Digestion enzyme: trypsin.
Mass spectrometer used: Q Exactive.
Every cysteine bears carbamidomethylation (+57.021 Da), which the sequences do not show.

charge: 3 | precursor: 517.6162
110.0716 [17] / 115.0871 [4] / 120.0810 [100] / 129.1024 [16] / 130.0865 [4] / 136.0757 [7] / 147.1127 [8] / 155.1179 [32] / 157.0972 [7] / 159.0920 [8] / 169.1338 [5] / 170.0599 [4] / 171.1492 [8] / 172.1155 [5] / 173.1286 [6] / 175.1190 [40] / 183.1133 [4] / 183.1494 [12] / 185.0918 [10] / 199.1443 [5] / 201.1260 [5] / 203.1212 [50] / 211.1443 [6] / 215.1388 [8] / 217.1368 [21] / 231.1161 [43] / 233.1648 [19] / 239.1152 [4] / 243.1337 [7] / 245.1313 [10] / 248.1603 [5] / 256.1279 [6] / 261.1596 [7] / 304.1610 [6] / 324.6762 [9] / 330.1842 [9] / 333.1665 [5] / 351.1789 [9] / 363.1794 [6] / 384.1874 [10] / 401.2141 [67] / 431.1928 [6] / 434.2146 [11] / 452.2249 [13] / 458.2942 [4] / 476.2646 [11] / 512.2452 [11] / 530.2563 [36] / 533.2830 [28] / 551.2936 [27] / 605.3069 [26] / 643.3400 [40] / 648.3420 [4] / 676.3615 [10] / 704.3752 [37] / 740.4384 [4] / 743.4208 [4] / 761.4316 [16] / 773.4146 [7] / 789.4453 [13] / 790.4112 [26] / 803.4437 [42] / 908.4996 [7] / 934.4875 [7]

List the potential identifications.
* NVHTVPLFIEPER (prob. 99%)

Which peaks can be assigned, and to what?
120.0810  F immonium
401.2141  y3
643.3400  y5
175.1190  y1
530.2563  y4
533.2830  b5-H2O
551.2936  b5
790.4112  y6
233.1648  internal LF-CO
110.0716  H immonium
761.4316  b7
452.2249  b4
183.1494  internal PL-CO
512.2452  y4-H2O
434.2146  b4-H2O
384.1874  y3-NH3
324.6762  b6^2
351.1789  b3
215.1388  internal IE-CO
261.1596  internal LF
908.4996  b8
243.1337  internal IE
211.1443  internal PL
304.1610  y2
333.1665  b3-H2O
743.4208  b7-H2O
239.1152  internal HT
648.3420  b6
Apparently also in the isolation window: VMVVEIMGR, 2+, precursor 517.28. Ions: b2 231.1161, b3 330.1842, y3 363.1794, y4 476.2646, y5 605.3069, y6 704.3752, y7 803.4437, y8 934.4875